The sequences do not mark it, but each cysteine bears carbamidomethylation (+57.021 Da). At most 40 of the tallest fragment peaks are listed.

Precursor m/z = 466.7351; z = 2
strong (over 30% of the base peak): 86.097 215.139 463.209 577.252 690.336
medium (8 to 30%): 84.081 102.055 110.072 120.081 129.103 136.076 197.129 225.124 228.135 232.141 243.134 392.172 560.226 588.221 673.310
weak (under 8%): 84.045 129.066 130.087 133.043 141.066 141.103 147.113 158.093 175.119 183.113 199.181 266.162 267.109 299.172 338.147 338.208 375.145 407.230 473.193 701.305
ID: ELLNACGR (prob. 0.99)
Theoretical neutral mass: 931.4546 Da
Error: +1.2 ppm
Measured neutral mass: 931.456 Da
Peak assignments: {"y1 +R": 175.12, "y2 +G": 232.14, "y3 +C": 392.17, "y4 +A": 463.21, "y5 +N": 577.25, "y6 +L": 690.34, "b2 +EL": 243.13, "y1-NH3": 158.09, "y3-NH3": 375.15, "y5-NH3": 560.23, "y6-NH3": 673.31, "b2-H2O": 225.12, "b3-H2O": 338.21, "a1": 102.06, "a2": 215.14, "internal-LN": 228.14, "internal-LNA": 299.17, "imm E-H2O": 84.05, "imm L/I": 86.10, "imm C(cam)": 133.04}

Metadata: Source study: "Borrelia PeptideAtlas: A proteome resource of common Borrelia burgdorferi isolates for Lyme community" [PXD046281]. Derived from Borreliella burgdorferi. The sample: run type: fraction series; strain: B31-5A4; extract: total proteome, high pH reversed-phase fractionation; fraction: fraction 10.